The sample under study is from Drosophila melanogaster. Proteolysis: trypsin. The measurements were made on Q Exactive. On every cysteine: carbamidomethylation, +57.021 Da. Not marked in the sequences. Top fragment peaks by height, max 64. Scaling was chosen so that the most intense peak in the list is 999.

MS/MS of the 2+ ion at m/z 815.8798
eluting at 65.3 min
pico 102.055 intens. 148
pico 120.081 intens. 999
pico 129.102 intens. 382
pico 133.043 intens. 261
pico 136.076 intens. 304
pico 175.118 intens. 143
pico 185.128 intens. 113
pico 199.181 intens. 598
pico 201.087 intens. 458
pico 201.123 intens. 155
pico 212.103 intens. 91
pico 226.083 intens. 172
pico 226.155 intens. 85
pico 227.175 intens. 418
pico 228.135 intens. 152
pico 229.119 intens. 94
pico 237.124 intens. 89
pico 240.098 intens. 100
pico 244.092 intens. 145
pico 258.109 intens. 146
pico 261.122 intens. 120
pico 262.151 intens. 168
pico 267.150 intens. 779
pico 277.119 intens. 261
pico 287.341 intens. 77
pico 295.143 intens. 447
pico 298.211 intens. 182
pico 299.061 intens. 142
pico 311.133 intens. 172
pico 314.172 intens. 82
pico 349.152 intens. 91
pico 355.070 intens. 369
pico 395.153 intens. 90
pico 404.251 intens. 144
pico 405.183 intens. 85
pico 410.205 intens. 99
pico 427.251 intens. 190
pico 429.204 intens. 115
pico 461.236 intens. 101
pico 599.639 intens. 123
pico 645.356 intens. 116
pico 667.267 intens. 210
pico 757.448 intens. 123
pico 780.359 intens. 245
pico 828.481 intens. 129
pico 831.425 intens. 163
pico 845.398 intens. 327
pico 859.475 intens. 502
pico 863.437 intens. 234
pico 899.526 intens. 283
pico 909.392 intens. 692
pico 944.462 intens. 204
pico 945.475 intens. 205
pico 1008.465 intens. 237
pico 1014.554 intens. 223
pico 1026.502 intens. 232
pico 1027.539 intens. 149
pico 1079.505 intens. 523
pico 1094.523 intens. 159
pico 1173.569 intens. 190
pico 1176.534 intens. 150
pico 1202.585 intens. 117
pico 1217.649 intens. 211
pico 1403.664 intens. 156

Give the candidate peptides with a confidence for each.
FFEQAVEIM[Oxidation]EESR (confidence 90%)

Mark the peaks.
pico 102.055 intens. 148 Imm-E
pico 120.081 intens. 999 Imm-F
pico 129.102 intens. 382 ?
pico 133.043 intens. 261 ?
pico 136.076 intens. 304 ?
pico 175.118 intens. 143 y1
pico 185.128 intens. 113 ?
pico 199.181 intens. 598 ?
pico 201.087 intens. 458 ?
pico 201.123 intens. 155 ?
pico 212.103 intens. 91 ?
pico 226.083 intens. 172 ?
pico 226.155 intens. 85 ?
pico 227.175 intens. 418 ?
pico 228.135 intens. 152 ?
pico 229.119 intens. 94 ?
pico 237.124 intens. 89 ?
pico 240.098 intens. 100 ?
pico 244.092 intens. 145 ?
pico 258.109 intens. 146 ?
pico 261.122 intens. 120 ?
pico 262.151 intens. 168 y2
pico 267.150 intens. 779 a2
pico 277.119 intens. 261 ?
pico 287.341 intens. 77 ?
pico 295.143 intens. 447 b2
pico 298.211 intens. 182 ?
pico 299.061 intens. 142 ?
pico 311.133 intens. 172 ?
pico 314.172 intens. 82 ?
pico 349.152 intens. 91 ?
pico 355.070 intens. 369 ?
pico 395.153 intens. 90 ?
pico 404.251 intens. 144 ?
pico 405.183 intens. 85 ?
pico 410.205 intens. 99 ?
pico 427.251 intens. 190 ?
pico 429.204 intens. 115 ?
pico 461.236 intens. 101 ?
pico 599.639 intens. 123 ?
pico 645.356 intens. 116 ?
pico 667.267 intens. 210 y5
pico 757.448 intens. 123 ?
pico 780.359 intens. 245 y6
pico 828.481 intens. 129 ?
pico 831.425 intens. 163 ?
pico 845.398 intens. 327 y7-CH4SO
pico 859.475 intens. 502 ?
pico 863.437 intens. 234 ?
pico 899.526 intens. 283 ?
pico 909.392 intens. 692 y7
pico 944.462 intens. 204 y8-CH4SO
pico 945.475 intens. 205 ?
pico 1008.465 intens. 237 y8
pico 1014.554 intens. 223 ?
pico 1026.502 intens. 232 ?
pico 1027.539 intens. 149 ?
pico 1079.505 intens. 523 y9
pico 1094.523 intens. 159 ?
pico 1173.569 intens. 190 ?
pico 1176.534 intens. 150 ?
pico 1202.585 intens. 117 ?
pico 1217.649 intens. 211 ?
pico 1403.664 intens. 156 ?
Looks chimeric with: LNTEFYSGSLDGSIK, charge 2, m/z 815.90; its peaks: b2 228.135, y4 404.251, y10 1026.502, y11 1173.569, y13 1403.664